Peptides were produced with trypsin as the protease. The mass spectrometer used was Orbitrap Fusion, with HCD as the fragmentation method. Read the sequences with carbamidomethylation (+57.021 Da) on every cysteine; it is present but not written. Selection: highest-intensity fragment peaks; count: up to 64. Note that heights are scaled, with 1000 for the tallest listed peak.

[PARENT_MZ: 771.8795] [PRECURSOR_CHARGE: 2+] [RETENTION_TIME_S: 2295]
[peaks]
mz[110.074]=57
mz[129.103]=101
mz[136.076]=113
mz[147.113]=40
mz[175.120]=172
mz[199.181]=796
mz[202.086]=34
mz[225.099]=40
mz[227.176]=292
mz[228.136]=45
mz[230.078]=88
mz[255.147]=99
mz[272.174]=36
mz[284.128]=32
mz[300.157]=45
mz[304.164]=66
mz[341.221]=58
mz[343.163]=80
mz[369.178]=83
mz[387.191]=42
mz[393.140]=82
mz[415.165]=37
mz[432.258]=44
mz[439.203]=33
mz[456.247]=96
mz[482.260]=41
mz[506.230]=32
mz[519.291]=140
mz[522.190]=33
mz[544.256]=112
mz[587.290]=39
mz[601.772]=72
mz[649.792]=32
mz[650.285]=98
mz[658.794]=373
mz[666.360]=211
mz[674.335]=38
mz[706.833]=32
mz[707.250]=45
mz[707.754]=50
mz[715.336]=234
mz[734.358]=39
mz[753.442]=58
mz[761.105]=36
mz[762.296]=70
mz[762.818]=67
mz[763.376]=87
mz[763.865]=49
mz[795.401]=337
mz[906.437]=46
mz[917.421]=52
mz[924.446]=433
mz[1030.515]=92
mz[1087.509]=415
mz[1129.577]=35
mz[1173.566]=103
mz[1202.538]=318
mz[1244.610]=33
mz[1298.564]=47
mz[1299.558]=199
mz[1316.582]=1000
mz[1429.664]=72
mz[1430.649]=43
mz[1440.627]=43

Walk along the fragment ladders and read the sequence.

Precursor: m/z 771.8795; charge: 2+; neutral mass: 1541.744 Da.

y series, read from the C-terminus, starting from water plus a proton (19.018):
y1 175.120: +156.102 = R
y2 304.164: +129.044 = E
y3 432.258: +128.094 = K
y4 519.291: +87.033 = S
y5 666.360: +147.069 = F
y6 795.401: +129.041 = E
y7 924.446: +129.045 = E
y8 1087.509: +163.063 = Y
y9 1202.538: +115.029 = D
y10 1316.582: +114.044 = N
y11 1429.664: +113.082 = L/I
Mass difference, last y ion to MH+: 113.09 = L/I

Start at 1.007 (a proton) and follow the b series from the N-terminus:
b2 227.176: +226.169 = a mass that would fit L/I + L/I
b3 341.221: +114.045 = N
b4 456.247: +115.026 = D

We match the spectrum to IINDYEEFSKER, calculated mass 1541.736 Da. The masses do not tell L from I, so that choice is not read from the ladders.

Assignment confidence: confident, 99%
Matched peaks: 136.076 = Imm-Y; 175.120 = y1+; 199.181 = a2+; 227.176 = b2+; 228.136 = int(IN); 230.078 = int(ND); 304.164 = y2+; 341.221 = b3+; 343.163 = int(IND); 393.140 = int(NDY); 432.258 = y3+; 456.247 = b4+; 506.230 = int(INDY); 519.291 = y4+; 544.256 = y8++; 601.772 = y9++; 649.792 = y10-H2O++; 650.285 = y10-NH3++; 658.794 = y10++; 666.360 = y5+; 715.336 = y11++; 795.401 = y6+; 906.437 = y7-H2O+; 924.446 = y7+; 1087.509 = y8+; 1202.538 = y9+; 1298.564 = y10-H2O+; 1299.558 = y10-NH3+; 1316.582 = y10+; 1429.664 = y11+